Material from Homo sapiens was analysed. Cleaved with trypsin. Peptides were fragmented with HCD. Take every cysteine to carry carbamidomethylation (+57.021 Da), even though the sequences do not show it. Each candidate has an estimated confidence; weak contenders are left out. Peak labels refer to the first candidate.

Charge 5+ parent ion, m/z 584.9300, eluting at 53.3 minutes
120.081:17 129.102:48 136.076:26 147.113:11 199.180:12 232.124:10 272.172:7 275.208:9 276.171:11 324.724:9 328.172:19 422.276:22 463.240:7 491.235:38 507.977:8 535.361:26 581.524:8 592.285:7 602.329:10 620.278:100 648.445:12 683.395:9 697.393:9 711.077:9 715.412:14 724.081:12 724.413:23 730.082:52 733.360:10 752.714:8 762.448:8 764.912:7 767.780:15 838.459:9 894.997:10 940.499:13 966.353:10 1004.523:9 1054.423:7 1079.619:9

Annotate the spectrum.
147.113 (y1), 275.208 (y2), 422.276 (y3), 535.361 (y4), 648.445 (y5), 324.724 (y5^2), 1079.619 (y9), 683.395 (y12^2), 764.912 (y13^2), 838.459 (y14^2), 894.997 (y15^2), 711.077 (y18^3), 730.082 (y19^3), 767.780 (y20^3), 328.172 (b3), 491.235 (b4), 620.278 (b5), 733.360 (b6), 1004.523 (b9), 129.102 (y1-H2O), 463.240 (a4), 592.285 (a5), 581.524 (prec-NH3^5), 276.171 (internal FK), 120.081 (F immonium), 136.076 (Y immonium)

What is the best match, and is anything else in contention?
* RNGYEIGTIKLFYSAKNTSELLFKK (90%)